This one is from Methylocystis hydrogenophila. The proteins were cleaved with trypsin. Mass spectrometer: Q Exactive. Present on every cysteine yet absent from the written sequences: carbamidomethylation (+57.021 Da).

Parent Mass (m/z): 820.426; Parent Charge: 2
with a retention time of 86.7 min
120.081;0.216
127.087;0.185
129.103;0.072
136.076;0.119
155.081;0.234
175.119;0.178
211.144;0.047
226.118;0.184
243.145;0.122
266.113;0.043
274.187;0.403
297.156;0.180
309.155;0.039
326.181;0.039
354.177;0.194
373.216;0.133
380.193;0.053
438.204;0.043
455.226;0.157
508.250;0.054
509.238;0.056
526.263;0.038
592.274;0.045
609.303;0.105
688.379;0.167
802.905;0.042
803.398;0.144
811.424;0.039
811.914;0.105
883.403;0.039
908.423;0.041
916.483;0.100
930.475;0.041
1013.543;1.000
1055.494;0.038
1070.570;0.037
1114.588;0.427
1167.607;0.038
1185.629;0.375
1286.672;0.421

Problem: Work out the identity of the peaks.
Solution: 175.119 (y1 +R), 274.187 (y2 +V), 688.379 (y5 +LWD), 803.398 (y6 +D), 916.483 (y7 +I), 1013.543 (y8 +P), 1114.588 (y9 +T), 1185.629 (y10 +A), 1286.672 (y11 +T), 155.081 (b2 +GP), 226.118 (b3 +A), 354.177 (b4 +Q), 455.226 (b5 +T), 526.263 (b6 +A), 1167.607 (y10-H2O), 438.204 (b5-NH3), 508.250 (b6-H2O), 509.238 (b6-NH3), 609.303 (b7-H2O), 127.087 (a2), 326.181 (a4), 811.424 (parent-H2O 2+), 811.914 (parent-NH3 2+), 211.144 (int. PI), 297.156 (int. PAQ)

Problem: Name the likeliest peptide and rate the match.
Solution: GPAQTATPIDLWDVR
Posterior probability: 99%
Other contenders: none found

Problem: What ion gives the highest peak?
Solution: The ion at m/z 1013.543 is y8, corresponding to the last 8 residues (PIDLWDVR), charge 1+.

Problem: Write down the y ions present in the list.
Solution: y1, y2, y5, y6, y7, y8, y9, y10 and y11.

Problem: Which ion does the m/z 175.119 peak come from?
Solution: The identity of the m/z 175.119 peak is y1: the last residue (R), charge 1+.